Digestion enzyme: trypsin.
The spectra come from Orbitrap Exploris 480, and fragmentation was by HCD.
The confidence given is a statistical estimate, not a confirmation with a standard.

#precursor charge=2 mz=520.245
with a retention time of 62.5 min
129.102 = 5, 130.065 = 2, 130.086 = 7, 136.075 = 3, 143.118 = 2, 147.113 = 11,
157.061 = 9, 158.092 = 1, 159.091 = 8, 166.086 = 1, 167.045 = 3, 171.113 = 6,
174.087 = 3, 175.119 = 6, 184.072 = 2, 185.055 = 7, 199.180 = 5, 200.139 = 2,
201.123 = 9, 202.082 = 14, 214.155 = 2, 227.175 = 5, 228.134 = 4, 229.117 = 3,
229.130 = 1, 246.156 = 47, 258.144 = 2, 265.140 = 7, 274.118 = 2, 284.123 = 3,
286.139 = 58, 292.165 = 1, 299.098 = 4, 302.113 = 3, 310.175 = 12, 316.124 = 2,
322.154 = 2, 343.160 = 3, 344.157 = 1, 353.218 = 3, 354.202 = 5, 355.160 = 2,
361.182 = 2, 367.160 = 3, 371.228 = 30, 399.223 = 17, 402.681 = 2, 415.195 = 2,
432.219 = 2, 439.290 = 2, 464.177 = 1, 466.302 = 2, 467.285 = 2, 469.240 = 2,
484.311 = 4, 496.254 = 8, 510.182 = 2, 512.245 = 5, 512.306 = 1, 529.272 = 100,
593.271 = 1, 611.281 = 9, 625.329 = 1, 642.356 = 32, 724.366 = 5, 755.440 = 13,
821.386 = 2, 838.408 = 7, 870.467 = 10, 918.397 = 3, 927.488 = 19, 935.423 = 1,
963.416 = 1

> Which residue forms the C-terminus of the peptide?
Lysine, K.

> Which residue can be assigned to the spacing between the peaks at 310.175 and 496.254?
The spacing of 186.079 matches tryptophan (W), whose residue mass is 186.079.

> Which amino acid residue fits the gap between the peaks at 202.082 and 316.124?
A difference of 114.042 is observed; it matches asparagine (N), residue mass 114.043.

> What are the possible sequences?
SNNLDWYK, almost certain

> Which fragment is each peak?
202.082 [b2]; 310.175 [y2]; 147.113 [y1]; 611.281 [y4]; 496.254 [y3]; 159.091 [immonium W]; 838.408 [y6]; 185.055 [b2-NH3]; 130.086 [y1-NH3]; 129.102 [y1-H2O]; 724.366 [y5]; 299.098 [b3-NH3]; 136.075 [immonium Y]; 174.087 [a2]; 821.386 [y6-NH3]; 184.072 [b2-H2O]; 316.124 [b3]; 593.271 [y4-H2O]; 292.165 [y2-H2O]; 935.423 [y7-NH3]
Likely also present: LGDIIPADAR (2+), giving 171.113 [b2]; 175.119 [y1]; 246.156 [y2]; 286.139 [b3]; 361.182 [y3]; 399.223 [b4]; 432.219 [y4]; 512.306 [b5]; 529.272 [y5]; 642.356 [y6]; 755.440 [y7]; 870.467 [y8]; 927.488 [y9]